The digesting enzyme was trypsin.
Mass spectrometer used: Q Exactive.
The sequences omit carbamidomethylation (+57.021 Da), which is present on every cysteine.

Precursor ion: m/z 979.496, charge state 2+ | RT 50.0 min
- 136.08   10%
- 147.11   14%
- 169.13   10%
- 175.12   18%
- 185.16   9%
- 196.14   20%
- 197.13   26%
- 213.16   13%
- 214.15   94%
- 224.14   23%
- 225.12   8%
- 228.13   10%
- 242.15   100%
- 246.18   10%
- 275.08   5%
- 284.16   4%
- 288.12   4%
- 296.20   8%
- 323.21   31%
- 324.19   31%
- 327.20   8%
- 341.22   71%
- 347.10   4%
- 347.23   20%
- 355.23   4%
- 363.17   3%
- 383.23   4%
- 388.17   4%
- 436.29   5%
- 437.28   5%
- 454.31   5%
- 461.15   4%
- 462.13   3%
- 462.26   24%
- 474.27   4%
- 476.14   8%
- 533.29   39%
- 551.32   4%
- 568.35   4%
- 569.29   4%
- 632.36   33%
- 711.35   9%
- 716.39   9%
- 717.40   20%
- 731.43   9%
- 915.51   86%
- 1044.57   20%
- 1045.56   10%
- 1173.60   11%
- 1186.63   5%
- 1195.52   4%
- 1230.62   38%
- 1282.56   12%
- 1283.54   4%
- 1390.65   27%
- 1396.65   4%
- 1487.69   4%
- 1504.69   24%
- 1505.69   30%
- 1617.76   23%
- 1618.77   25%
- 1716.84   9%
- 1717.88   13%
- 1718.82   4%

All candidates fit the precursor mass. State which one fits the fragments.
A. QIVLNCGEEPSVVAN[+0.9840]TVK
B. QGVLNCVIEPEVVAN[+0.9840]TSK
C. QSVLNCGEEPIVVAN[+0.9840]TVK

QIVLNCGEEPSVVAN[+0.9840]TVK, listed as A.

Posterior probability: 0.99
Interpreted peaks: 242.15 [b2] | 214.15 [a2] | 915.51 [y9] | 341.22 [b3] | 533.29 [y5] | 1230.62 [y12] | 632.36 [y6] | 324.19 [b3-NH3] | 323.21 [b3-H2O] | 1505.69 [y14 13C] | 1390.65 [y13] | 462.26 [y4] | 1504.69 [y14] | 224.14 [b2-H2O] | 347.23 [y3] | 147.11 [y1] | 213.16 [int IV] | 1173.60 [y11] | 228.13 [int LN] | 246.18 [y2] | 711.35 [b6-NH3] | 1716.84 [y16] | 731.43 [y7] | 185.16 [int IV-CO] | 327.20 [int VLN] | 476.14 [int CGEE] | 225.12 [b2-NH3] | 275.08 [int NC] | 436.29 [b4-H2O] | 437.28 [b4-NH3] | 454.31 [b4] | 551.32 [b5-NH3] | 461.15 [int NCGE] | 347.10 [int CGE] | 568.35 [b5] | 388.17 [int LNC] | 284.16 [int PSV] | 288.12 [int AN[+0.9840]T] | 383.23 [int PSVV] | 569.29 [int PSVVAN[+0.9840]]